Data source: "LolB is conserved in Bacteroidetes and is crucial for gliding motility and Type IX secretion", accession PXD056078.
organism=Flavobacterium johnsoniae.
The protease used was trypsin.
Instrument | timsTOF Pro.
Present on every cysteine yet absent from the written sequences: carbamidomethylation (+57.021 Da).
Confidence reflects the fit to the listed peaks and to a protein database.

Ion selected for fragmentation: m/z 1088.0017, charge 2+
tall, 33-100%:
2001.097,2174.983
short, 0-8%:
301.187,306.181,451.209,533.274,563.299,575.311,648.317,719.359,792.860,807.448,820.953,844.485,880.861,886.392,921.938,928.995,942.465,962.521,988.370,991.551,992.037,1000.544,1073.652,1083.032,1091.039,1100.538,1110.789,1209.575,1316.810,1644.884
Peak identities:
  575.311 y5
  792.860 y15^2+
  648.317 b6
  719.359 b7
  942.465 b10-H2O
  306.181 a3
Matches:
- YGIAWGAIGAAMDCYDTALR [0.60]